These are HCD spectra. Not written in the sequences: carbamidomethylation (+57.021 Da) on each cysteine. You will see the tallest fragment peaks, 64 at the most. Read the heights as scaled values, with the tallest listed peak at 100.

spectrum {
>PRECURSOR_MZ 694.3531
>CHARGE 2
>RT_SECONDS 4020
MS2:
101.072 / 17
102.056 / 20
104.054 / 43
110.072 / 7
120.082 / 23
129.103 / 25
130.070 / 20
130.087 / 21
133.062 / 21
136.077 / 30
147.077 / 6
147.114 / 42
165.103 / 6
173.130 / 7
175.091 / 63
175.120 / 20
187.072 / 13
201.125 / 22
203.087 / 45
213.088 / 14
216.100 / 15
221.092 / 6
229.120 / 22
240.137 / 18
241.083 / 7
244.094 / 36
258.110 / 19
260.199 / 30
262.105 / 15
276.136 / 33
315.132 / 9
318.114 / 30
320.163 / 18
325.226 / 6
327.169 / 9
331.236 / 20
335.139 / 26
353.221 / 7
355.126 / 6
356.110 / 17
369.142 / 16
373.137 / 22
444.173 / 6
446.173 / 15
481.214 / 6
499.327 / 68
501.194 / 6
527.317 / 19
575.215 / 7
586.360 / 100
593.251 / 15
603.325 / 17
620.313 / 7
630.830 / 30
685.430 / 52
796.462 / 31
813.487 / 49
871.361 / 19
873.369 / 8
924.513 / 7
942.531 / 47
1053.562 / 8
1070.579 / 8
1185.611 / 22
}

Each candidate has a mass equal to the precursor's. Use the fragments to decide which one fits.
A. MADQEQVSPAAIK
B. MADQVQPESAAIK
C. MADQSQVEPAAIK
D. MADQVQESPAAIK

Choice A, MADQEQVSPAAIK.

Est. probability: 99%
What each peak is:
y1	147.114
y2	260.199
y3	331.236
y5	499.327
y6	586.360
y7	685.430
y8	813.487
y9	942.531
y11	1185.611
b2	203.087
b3	318.114
b4	446.173
b5	575.215
y1-H2O	129.103
y1-NH3	130.087
y8-NH3	796.462
y9-H2O	924.513
y10-NH3	1053.562
y12-NH3 2+	620.313
b8-H2O	871.361
a2	175.091
int. AD	187.072
int. DQ-CO	216.100
int. PAA	240.137
int. DQ	244.094
int. QE	258.110
int. ADQ	315.132
int. SPAA	327.169
int. PAAI	353.221
int. DQE-H2O	355.126
int. DQE	373.137
int. ADQE	444.173
int. DQEQ	501.194
Q immonium	101.072
E immonium	102.056
M immonium	104.054